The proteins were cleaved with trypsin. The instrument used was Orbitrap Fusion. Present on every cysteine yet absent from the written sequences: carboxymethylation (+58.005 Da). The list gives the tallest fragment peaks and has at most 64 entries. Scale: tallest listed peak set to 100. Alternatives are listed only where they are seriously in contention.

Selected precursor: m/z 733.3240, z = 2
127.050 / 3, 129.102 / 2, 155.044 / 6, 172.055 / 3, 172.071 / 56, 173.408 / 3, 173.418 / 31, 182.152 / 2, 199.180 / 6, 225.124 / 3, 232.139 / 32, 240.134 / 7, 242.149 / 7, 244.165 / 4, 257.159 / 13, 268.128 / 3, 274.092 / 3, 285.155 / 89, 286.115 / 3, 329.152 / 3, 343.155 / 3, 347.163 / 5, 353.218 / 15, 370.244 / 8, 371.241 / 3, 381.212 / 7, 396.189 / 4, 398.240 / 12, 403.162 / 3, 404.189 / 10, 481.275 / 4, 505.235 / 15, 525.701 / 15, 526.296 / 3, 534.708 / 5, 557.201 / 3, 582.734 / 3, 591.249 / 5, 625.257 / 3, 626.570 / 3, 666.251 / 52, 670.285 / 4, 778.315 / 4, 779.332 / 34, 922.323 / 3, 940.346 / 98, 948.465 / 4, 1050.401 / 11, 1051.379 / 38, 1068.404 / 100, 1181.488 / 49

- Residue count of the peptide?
  Peptide length = 13 residues.

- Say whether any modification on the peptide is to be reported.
  Modified: yes (deamidation on N11).

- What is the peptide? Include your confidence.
  - GNLLQCICTGN(deam)GR, 98%

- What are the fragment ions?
  232.139 y2; 347.163 y3; 404.189 y4; 505.235 y5; 666.251 y6; 779.332 y7; 940.346 y8; 1068.404 y9; 534.708 y9++; 1181.488 y10; 591.249 y10++; 172.071 b2; 285.155 b3; 398.240 b4; 526.296 b5; 1050.401 y9-H2O; 1051.379 y9-NH3; 525.701 y9-H2O++; 582.734 y10-NH3++; 155.044 b2-NH3; 268.128 b3-NH3; 381.212 b4-NH3; 670.285 b6-NH3; 257.159 a3; 370.244 a4; 242.149 int(LQ); 403.162 int(LQC)